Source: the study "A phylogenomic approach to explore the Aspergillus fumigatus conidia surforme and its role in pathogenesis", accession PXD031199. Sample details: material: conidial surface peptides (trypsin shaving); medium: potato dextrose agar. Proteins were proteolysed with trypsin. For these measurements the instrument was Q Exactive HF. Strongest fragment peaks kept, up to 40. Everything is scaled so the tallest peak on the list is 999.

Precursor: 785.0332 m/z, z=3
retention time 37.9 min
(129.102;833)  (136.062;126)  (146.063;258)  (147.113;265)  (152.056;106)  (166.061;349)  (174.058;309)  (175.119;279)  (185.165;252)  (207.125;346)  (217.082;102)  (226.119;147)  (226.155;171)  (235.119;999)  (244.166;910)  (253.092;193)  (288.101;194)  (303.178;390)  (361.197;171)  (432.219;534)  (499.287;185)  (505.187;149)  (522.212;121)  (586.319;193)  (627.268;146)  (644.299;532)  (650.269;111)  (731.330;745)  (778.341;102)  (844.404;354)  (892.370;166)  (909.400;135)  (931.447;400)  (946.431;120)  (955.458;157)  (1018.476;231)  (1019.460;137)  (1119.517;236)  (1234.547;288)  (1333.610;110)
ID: [+42.0106]-MNPHQQNKVDTSSLSPDEQR (99%)
Modifications: acetylation on the N-terminus | Elemental formula: C95H153N31O37S | Theoretical neutral mass: 2352.0764 Da | Error: +0.6 ppm | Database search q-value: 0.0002 | Order taken from the database: P3-H4, Q6-N7, V9-D10, P16-D17
Peak annotations: 146.06 (a(1)) | 174.06 (b(1)) | 175.12 (y(1)) | 207.13 (int(PH-CO)) | 217.08 (int(DT)) | 235.12 (int(PH)) | 253.09 (b(4)-NH3++) | 288.10 (b(2)) | 303.18 (y(2)) | 432.22 (y(3)) | 505.19 (b(4)-NH3) | 522.21 (b(4)) | 627.27 (y(5)-NH3) | 644.30 (y(5)) | 650.27 (b(5)) | 731.33 (y(6)) | 844.40 (y(7)) | 892.37 (b(7)) | 931.45 (y(8)) | 1018.48 (y(9)) | 1234.55 (b(10)) | 1333.61 (y(12))